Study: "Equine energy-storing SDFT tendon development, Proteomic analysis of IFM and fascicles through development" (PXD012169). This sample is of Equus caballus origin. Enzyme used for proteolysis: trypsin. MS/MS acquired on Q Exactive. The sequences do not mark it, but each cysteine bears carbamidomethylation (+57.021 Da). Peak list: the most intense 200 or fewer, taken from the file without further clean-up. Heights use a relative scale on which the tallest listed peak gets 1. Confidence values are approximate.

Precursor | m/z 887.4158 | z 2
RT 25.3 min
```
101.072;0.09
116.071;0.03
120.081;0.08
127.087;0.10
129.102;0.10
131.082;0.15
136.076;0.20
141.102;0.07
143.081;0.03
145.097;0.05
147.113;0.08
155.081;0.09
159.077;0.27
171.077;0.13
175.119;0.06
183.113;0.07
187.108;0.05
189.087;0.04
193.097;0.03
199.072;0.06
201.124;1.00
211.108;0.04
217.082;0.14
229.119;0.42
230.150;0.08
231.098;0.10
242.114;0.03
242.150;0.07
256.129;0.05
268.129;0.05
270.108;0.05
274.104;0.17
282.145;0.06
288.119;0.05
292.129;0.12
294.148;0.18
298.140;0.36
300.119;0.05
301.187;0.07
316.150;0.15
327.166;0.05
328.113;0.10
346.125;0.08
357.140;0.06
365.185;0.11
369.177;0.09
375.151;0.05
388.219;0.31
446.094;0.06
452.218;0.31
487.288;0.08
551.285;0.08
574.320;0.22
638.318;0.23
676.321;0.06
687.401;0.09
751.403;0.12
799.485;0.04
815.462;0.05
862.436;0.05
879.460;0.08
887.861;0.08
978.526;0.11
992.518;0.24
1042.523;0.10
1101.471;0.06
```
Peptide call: DLSADTEYQISVSAM[Oxidation]K
Confidence in the match: near certain
Modified residues: oxidation on M15 | Precursor error: +1.8 ppm | Intensity explained: 80% | Cleavages seen: 11 of 15 | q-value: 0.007 | Protein: Collagen alpha-1(XII) chain (COL12A1, A0A3Q2HPX3) | Location: 393-408 | Protein's organism: Equus caballus | Order taken from the database: D1-L2, A4-E7
What each peak is: 147.113: y1, 294.148: y2, 365.185: y3, 452.218: y4, 551.285: y5, 638.318: y6, 751.403: y7, 879.460: y8, 1042.523: y9, 229.119: b2, 316.150: b3, 129.102: y1-H2O, 230.150: y2-CH4SO, 301.187: y3-CH4SO, 388.219: y4-CH4SO, 487.288: y5-CH4SO, 574.320: y6-CH4SO, 687.401: y7-CH4SO, 815.462: y8-CH4SO, 862.436: y8-NH3, 978.526: y9-CH4SO, 211.108: b2-H2O, 298.140: b3-H2O, 369.177: b4-H2O, 201.124: a2, 131.082: SA-CO internal, 159.077: SA internal, 187.108: SV internal, 189.087: DT-CO internal, 199.072: DT-H2O internal, 217.082: DT internal, 231.098: TE internal, 242.150: QI internal, 270.108: ADT-H2O internal, 274.104: SAD internal, 288.119: ADT internal, 292.129: YQ internal, 328.113: DTE-H2O internal, 346.125: DTE internal, 375.151: SADT internal, 101.072: Q immonium, 136.076: Y immonium